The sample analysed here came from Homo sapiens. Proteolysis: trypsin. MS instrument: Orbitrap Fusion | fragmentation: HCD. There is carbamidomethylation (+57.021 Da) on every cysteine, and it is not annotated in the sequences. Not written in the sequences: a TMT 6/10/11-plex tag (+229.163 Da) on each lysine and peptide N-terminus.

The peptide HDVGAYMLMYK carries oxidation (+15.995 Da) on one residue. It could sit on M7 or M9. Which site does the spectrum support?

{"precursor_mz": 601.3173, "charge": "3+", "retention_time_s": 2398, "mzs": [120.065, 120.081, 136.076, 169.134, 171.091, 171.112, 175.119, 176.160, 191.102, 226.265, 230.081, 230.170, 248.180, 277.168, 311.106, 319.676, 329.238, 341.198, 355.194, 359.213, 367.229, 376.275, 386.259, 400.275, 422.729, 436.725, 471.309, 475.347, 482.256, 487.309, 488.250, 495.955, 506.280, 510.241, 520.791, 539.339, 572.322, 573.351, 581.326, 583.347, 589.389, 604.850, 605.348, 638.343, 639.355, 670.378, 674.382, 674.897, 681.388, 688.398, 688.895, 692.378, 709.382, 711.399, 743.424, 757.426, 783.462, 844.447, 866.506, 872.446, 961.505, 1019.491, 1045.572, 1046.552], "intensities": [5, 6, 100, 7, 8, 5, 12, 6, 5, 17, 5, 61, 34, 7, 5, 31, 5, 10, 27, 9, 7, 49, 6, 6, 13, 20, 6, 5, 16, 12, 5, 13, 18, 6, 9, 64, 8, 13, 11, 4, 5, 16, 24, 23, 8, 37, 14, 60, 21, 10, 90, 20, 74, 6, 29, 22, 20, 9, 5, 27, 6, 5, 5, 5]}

The site turns out to be M7: HDVGAYM(ox)LMYK. Ion evidence (b7²⁺ at 510.241, y3 at 670.378 and y4 at 783.462) fits M7, not M9.

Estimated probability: 99%
Fragment matches:
136.076	imm(Y)
230.170	cleaved tag
311.106	int YM(ox)
319.676	b4²⁺
355.194	b5²⁺
367.229	b1
376.275	y1
436.725	b6²⁺
482.256	b2
510.241	b7²⁺
539.339	y2
581.326	b3
638.343	b4
670.378	y3
681.388	a5
709.382	b5
783.462	y4
844.447	a6
866.506	y5-CH4SO
872.446	b6
1019.491	b7